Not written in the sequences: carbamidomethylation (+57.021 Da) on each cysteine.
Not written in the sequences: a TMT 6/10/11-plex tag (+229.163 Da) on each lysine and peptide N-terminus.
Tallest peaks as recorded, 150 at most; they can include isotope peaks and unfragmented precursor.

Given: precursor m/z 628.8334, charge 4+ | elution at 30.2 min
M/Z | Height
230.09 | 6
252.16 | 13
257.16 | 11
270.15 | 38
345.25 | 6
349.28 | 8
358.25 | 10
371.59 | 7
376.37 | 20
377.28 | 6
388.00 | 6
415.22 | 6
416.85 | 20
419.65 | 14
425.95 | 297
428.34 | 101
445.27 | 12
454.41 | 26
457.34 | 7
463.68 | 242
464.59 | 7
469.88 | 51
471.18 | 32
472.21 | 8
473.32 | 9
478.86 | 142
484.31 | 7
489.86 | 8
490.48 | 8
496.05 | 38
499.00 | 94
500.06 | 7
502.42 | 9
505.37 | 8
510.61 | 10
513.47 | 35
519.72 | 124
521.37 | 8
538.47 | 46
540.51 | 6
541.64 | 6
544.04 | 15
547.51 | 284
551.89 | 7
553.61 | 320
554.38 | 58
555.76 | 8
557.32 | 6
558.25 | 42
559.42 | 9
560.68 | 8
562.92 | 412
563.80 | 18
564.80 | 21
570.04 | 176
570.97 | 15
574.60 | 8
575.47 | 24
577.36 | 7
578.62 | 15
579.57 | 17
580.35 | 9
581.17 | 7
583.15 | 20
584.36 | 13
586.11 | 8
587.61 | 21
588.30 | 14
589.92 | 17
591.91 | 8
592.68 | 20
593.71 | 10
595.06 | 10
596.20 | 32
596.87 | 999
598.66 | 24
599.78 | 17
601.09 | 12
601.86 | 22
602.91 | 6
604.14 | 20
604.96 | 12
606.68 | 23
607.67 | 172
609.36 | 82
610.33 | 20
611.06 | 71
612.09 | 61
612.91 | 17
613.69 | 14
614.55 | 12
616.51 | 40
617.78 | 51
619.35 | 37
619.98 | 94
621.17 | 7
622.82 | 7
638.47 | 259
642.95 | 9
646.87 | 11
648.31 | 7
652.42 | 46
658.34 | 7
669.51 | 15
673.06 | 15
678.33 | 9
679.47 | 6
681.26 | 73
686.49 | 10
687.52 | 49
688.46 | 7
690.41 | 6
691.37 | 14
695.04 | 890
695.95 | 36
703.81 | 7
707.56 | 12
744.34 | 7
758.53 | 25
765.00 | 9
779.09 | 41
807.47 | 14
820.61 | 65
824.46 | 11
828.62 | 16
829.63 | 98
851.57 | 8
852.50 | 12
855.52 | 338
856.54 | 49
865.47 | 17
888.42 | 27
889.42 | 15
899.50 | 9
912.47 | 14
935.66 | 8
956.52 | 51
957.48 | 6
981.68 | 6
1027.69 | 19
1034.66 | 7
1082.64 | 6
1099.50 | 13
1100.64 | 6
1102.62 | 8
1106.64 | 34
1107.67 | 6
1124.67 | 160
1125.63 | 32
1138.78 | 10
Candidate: RPASPSSPEHLPATPAESPAQR
Confidence in the match: confident, 99%
Modifications: only the fixed ones
Elemental formula: C105[13C]4H175N32[15N]O35
Calculated mass: 2511.3033 Da
Backbone bonds with an ion: 8 of 21
Protein: Sin3 histone deacetylase corepressor complex component SDS3 (SUDS3, Q9H7L9)
Taxon: Homo sapiens
Observed mass: 2511.304 Da
Order taken from the database: R1-E9, P12-A13, S18-R22
Fragment ions:
y8 2+: 428.34
y4-NH3: 454.41
b11 3+: 463.68
y9 2+: 478.86
b13 3+: 519.72
b14 3+: 553.61
y5: 558.25
y5 isotope: 559.42
y11 2+: 562.92
b9 2+: 570.04
b16 3+: 609.36
b10 2+: 638.47
y6: 687.52
y6 isotope: 688.46
b11 2+: 695.04
y7: 758.53
b13 2+: 779.09
b14 2+: 829.63
y8: 855.52
y8 isotope: 856.54
y9: 956.52
y9 isotope: 957.48
y11-H2O: 1106.64
y11-H2O isotope: 1107.67
y11: 1124.67
y11 isotope: 1125.63

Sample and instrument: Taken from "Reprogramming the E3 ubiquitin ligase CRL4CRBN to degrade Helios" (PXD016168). Sample organism: Homo sapiens. Experimental condition: run type: fraction series; strain: Jurkat; material: cells; health: T-cell acute lymphoblastic leukemia cell line; time: 4 hours; tmt channels: vehicle (DMSO) x3, ALV1 1 µM, ALV2 1 µM; fraction: 19. The digestion used trypsin. MS2 spectra: CID, acquired on Orbitrap Fusion Lumos. Fragment masses are of low resolution, good to about 0.5 m/z.